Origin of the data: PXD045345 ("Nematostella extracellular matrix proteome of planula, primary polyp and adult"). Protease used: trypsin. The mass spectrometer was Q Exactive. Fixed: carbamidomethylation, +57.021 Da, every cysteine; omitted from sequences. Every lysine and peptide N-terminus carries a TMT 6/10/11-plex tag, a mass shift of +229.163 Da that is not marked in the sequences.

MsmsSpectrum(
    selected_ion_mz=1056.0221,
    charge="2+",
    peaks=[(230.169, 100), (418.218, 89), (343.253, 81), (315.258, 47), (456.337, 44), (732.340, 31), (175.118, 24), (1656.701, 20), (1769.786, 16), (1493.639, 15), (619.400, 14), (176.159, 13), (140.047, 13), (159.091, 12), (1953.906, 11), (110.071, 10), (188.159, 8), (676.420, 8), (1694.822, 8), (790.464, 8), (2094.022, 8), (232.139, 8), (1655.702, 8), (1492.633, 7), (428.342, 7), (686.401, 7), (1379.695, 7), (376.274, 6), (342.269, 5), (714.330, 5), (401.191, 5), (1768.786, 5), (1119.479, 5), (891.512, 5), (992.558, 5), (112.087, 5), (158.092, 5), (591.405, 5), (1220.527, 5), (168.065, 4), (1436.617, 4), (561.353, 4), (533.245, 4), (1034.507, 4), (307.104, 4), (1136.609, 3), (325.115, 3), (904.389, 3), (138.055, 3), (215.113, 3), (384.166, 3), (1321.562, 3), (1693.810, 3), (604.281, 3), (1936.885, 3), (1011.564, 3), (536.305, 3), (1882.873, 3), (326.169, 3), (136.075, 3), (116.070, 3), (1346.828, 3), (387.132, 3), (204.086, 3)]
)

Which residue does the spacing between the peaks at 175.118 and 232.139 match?
Subtraction gives 57.021, which matches the residue mass of glycine (G) (57.021).

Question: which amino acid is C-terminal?
R (arginine).

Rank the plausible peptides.
IIYGNTTGSAGDQADWGR
Est. probability: 99%
Close rivals: -

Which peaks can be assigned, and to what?
ion	m/z
cleaved tag	230.169
y3	418.218
b1	343.253
a1	315.258
b2	456.337
y6	732.340
y1	175.118
b3	619.400
imm. W	159.091
b4	676.420
b5	790.464
y2	232.139
y16	1655.702
y15	1492.633
a2	428.342
b12	1379.695
y6-H2O	714.330
y3-NH3	401.191
y17	1768.786
y11	1119.479
b6	891.512
b7	992.558
imm. R-NH3	112.087
y1-NH3	158.092
a3	591.405
y12	1220.527
y4	533.245
b9	1136.609
y8	904.389
y2-NH3	215.113
y13	1321.562
b15	1693.810
y5	604.281
imm. Y	136.075

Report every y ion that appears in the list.
y1, y2, y3, y4, y5, y6, y8, y11, y12, y13, y15, y16 and y17.